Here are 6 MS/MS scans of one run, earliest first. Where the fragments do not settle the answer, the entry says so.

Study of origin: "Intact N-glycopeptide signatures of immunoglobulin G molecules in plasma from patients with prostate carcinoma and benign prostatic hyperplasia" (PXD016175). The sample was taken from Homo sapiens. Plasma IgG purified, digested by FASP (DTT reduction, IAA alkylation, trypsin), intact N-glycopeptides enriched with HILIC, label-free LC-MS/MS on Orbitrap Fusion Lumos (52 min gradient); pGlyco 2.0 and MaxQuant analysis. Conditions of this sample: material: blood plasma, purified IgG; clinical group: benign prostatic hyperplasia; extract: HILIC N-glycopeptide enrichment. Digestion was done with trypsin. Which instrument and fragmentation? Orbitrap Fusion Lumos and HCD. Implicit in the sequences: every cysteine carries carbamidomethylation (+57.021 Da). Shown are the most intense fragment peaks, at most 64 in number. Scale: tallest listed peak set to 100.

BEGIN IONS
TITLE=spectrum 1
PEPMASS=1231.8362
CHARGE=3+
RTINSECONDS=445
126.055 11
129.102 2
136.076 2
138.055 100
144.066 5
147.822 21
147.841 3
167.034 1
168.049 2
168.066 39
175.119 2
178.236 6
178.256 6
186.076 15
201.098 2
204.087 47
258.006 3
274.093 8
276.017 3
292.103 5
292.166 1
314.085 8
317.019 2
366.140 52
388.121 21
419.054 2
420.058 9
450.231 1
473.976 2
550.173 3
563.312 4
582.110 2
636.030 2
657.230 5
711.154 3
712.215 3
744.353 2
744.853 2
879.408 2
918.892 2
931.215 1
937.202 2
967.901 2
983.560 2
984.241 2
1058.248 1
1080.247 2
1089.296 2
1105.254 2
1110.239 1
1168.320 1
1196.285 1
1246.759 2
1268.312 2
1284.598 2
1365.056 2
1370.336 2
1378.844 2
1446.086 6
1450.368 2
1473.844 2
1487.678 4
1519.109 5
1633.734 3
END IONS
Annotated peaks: none made
Ranking: none found

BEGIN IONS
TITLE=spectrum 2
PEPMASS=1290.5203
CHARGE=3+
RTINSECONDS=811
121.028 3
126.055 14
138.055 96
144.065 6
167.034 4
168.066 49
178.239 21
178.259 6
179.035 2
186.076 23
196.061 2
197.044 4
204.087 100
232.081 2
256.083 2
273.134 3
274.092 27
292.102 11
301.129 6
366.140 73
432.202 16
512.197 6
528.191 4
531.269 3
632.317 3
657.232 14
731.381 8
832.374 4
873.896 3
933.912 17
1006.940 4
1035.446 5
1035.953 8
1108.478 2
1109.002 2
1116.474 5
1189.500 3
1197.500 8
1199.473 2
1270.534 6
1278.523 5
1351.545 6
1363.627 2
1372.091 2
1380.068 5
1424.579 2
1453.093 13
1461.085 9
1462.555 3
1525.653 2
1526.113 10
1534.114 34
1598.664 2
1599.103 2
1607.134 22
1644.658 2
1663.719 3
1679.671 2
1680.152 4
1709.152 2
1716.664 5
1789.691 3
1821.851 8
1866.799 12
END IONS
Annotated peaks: 138.06: ox HexNAc fragment, 144.07: ox HexNAc fragment, 168.07: ox HexNAc-2H2O, 186.08: ox HexNAc-H2O, 204.09: ox HexNAc, 273.13: a2, 274.09: ox NeuAc-H2O, 292.10: ox NeuAc, 301.13: b2, 366.14: ox HexHexNAc, 432.20: y3, 512.20: ox HexHexNAcFuc, 528.19: ox Hex2HexNAc, 531.27: y4, 632.32: y5, 657.23: ox HexHexNAcNeuAc, 731.38: y6, 832.37: Y0++, 933.91: Y1++, 1006.94: Y1+Fuc++, 1108.48: Y2+Fuc++, 1197.50: Y4++, 1363.63: y12
Ranking:
- HYTNSSQDVTVPCR with an N-glycan of about 2206 Da, composition not settled [fairly high]

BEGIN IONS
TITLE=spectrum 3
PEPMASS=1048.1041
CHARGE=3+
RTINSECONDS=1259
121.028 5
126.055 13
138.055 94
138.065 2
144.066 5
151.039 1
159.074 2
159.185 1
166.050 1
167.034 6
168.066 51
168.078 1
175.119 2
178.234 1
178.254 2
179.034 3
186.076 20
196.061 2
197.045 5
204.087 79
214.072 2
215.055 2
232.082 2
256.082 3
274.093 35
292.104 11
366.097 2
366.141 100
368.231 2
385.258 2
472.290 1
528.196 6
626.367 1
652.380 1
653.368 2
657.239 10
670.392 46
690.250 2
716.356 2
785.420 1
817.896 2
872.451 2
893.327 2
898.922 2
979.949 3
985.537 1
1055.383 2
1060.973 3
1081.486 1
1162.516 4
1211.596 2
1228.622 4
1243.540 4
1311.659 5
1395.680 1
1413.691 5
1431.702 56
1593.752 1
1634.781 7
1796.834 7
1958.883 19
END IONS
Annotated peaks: 138.06: ox HexNAc fragment, 144.07: ox HexNAc fragment, 168.07: ox HexNAc-2H2O, 175.12: y1, 186.08: ox HexNAc-H2O, 204.09: ox HexNAc, 274.09: ox NeuAc-H2O, 292.10: ox NeuAc, 366.14: ox HexHexNAc, 368.23: y3-NH3, 385.26: y3, 472.29: y4, 528.20: ox Hex2HexNAc, 652.38: y6-H2O, 653.37: y6-NH3, 657.24: ox HexHexNAcNeuAc, 670.39: y6, 716.36: Y1++, 785.42: y7, 817.90: Y2++, 872.45: y8, 898.92: Y3++, 979.95: Y4++, 985.54: y9, 1060.97: Y5++, 1228.62: Y0, 1431.70: Y1, 1634.78: Y2, 1796.83: Y3, 1958.88: Y4
Ranking:
- EN[Glycan:HexNAc4Hex5NeuAc1]ISDPTSPLR [fairly high]

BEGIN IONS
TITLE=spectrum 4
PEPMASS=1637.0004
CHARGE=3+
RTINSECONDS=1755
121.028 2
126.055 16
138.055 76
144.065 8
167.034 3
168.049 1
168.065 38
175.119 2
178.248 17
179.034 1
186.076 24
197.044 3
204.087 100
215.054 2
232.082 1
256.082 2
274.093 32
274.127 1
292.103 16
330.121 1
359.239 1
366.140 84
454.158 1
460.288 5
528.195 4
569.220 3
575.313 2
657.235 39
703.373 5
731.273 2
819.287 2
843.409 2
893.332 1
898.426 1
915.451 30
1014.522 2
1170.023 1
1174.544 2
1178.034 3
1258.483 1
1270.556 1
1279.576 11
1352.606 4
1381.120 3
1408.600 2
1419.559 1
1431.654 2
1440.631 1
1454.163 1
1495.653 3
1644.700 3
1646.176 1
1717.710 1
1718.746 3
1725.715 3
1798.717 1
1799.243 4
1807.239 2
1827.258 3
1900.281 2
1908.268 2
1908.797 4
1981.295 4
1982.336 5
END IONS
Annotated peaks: 138.06: ox HexNAc fragment, 144.07: ox HexNAc fragment, 168.07: ox HexNAc-2H2O, 175.12: y1, 186.08: ox HexNAc-H2O, 204.09: ox HexNAc, 274.09: ox NeuAc-H2O, 292.10: ox NeuAc, 359.24: y3, 366.14: ox HexHexNAc, 460.29: y4, 528.20: ox Hex2HexNAc, 575.31: y5, 657.24: ox HexHexNAcNeuAc, 703.37: y6, 843.41: b8-NH3, 898.43: y8-NH3, 915.45: y8, 1014.52: y9, 1174.54: y10, 1178.03: Y0++, 1279.58: Y1++, 1352.61: Y1+Fuc++, 1381.12: Y2++, 1408.60: y12, 1431.65: y13-CH4SO, 1440.63: b13, 1454.16: Y2+Fuc++, 1495.65: y13
Ranking:
- GLTFQQN[Glycan:HexNAc5Hex5Fuc1NeuAc2]ASSM[Oxidation]CVPDQDTAIR [fairly high]

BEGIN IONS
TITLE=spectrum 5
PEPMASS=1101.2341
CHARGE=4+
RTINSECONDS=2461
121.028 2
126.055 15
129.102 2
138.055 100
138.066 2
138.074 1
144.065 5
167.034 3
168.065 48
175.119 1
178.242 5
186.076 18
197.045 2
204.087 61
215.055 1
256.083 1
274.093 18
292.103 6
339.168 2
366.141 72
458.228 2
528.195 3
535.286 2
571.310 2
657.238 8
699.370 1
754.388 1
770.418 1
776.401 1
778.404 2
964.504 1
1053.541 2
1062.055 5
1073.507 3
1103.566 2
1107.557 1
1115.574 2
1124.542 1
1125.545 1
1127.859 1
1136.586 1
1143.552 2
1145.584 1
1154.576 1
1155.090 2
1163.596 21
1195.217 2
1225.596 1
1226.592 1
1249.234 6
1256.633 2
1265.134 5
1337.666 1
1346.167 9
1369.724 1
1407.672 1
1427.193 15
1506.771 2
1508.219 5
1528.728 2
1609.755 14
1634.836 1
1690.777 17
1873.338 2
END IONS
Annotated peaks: 129.10: y1-H2O, 138.06: ox HexNAc fragment, 144.07: ox HexNAc fragment, 168.07: ox HexNAc-2H2O, 186.08: ox HexNAc-H2O, 204.09: ox HexNAc, 274.09: ox NeuAc-H2O, 292.10: ox NeuAc, 366.14: ox HexHexNAc, 458.23: b4, 528.20: ox Hex2HexNAc, 571.31: b5, 657.24: ox HexHexNAcNeuAc, 699.37: b6, 754.39: y6, 1062.06: Y0++, 1125.55: b10-H2O, 1143.55: b10, 1163.60: Y1++, 1256.63: b11, 1265.13: Y2++, 1346.17: Y3++, 1369.72: b12, 1427.19: Y4++, 1506.77: b13, 1508.22: Y5++, 1634.84: b14
Ranking:
- VDKDLQSLEDILHQVEN[Glycan:HexNAc5Hex6NeuAc1]K [fairly high]

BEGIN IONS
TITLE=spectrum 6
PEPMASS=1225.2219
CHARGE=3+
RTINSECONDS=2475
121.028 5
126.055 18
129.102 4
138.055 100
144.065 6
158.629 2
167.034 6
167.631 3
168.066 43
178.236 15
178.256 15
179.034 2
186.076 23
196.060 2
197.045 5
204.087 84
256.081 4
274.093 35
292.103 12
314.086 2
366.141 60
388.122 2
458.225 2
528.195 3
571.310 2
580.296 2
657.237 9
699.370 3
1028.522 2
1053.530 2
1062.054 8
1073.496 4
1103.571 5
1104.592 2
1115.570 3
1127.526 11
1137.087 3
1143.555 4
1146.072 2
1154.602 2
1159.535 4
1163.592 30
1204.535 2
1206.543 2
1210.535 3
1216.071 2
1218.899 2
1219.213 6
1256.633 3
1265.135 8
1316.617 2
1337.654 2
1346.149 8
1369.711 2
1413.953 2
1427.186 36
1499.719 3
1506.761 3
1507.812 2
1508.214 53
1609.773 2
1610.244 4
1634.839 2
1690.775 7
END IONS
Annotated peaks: 129.10: y1-H2O, 138.06: ox HexNAc fragment, 144.07: ox HexNAc fragment, 168.07: ox HexNAc-2H2O, 186.08: ox HexNAc-H2O, 204.09: ox HexNAc, 274.09: ox NeuAc-H2O, 292.10: ox NeuAc, 366.14: ox HexHexNAc, 458.23: b4, 528.20: ox Hex2HexNAc, 571.31: b5, 657.24: ox HexHexNAcNeuAc, 699.37: b6, 1028.52: b9, 1062.05: Y0++, 1143.56: b10, 1163.59: Y1++, 1256.63: b11, 1265.14: Y2++, 1346.15: Y3++, 1369.71: b12, 1427.19: Y4++, 1506.76: b13, 1508.21: Y5++, 1634.84: b14
Ranking:
- VDKDLQSLEDILHQVEN[Glycan:HexNAc3Hex4NeuAc1]K as its M+2 isotope [fairly high]